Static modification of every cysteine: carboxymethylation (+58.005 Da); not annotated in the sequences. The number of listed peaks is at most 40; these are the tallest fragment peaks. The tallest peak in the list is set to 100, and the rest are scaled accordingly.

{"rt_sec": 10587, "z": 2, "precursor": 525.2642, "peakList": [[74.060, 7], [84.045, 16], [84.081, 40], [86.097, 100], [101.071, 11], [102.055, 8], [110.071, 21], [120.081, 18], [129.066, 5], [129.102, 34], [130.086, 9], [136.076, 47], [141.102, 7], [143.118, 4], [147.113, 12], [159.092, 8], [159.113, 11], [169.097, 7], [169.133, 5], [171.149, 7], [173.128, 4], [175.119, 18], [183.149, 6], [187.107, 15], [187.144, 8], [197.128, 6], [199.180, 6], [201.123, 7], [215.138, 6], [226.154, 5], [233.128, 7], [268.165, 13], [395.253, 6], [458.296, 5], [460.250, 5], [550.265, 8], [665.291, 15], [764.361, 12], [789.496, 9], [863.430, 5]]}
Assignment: VSVVDLTCR
Est. probability: 0.90
Modified residues: only the fixed ones | Elemental formula: C43H76N12O16S | Calculated mass: 1048.5223 Da | Share of listed intensity explained: 39% | Bonds covered: 5 of 8 | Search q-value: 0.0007 | Peptide ends: one end was not made by the enzyme | Residues the ladder does not order: V1-S2, L6-C8
Ions assigned: 86.097 immonium L/I; 175.119 y(1); 665.291 y(5); 187.107 b(2); 268.165 b(3)-18; 764.361 y(6); 159.113 a(2); 550.265 y(4); 74.060 immonium T; 169.097 b(2)-18; 863.430 y(7)

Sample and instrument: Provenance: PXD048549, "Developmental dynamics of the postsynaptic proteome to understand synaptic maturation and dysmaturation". The study's record names Callithrix jacchus and Mus musculus. Sample conditions: health: normal; time: adult; extract: postsynaptic density fraction. enzyme=trypsin. Tandem mass spectra were obtained on Q Exactive HF-X by means of HCD fragmentation.